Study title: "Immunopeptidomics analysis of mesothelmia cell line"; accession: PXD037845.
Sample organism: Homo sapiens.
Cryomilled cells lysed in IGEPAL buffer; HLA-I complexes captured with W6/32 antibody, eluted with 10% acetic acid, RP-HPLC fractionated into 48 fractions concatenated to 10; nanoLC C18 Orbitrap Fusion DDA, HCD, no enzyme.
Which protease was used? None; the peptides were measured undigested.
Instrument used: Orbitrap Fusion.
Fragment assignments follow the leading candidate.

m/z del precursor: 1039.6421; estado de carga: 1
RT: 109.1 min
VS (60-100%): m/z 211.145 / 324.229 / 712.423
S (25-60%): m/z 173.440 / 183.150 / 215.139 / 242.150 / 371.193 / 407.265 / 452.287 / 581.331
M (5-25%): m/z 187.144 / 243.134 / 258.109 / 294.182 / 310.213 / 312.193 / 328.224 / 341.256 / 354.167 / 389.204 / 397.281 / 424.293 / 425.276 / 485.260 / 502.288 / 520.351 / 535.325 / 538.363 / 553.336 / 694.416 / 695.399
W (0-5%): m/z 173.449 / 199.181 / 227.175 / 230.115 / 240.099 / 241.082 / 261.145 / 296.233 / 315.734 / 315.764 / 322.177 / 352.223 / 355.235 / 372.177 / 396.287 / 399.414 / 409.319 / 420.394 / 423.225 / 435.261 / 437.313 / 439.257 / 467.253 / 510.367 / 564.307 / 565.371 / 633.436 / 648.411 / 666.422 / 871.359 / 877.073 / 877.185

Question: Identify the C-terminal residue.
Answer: L/I, that is, leucine or isoleucine.

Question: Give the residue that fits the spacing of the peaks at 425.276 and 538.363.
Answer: Gap: 113.087 | Match: leucine or isoleucine (L/I) | Residue mass: 113.084

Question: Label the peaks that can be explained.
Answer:
| m/z | ion |
|---|---|
| 187.144 | a(2) |
| 215.139 | b(2) |
| 243.134 | y(2)-H2O |
| 261.145 | y(2) |
| 324.229 | IIP internal |
| 328.224 | b(3) |
| 355.235 | LLQ internal |
| 371.193 | y(3)-H2O |
| 389.204 | y(3) |
| 397.281 | a(4) |
| 407.265 | b(4)-H2O |
| 425.276 | b(4) |
| 437.313 | IIPL internal |
| 452.287 | PLLQ internal |
| 485.260 | y(4)-NH3 |
| 502.288 | y(4) |
| 510.367 | a(5) |
| 520.351 | b(5)-H2O |
| 538.363 | b(5) |
| 581.331 | PLLQE internal |
| 633.436 | b(6)-H2O |
| 694.416 | y(6)-H2O |
| 695.399 | y(6)-NH3 |
| 712.423 | y(6) |

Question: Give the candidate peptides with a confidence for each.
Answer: TIIPLLQEL [very strong]

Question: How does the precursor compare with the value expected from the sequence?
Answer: Error +2.2 ppm vs. calculated m/z 1039.6398.

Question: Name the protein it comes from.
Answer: WD repeat-containing protein 43 (WDR43, Q15061), residues 501 to 509.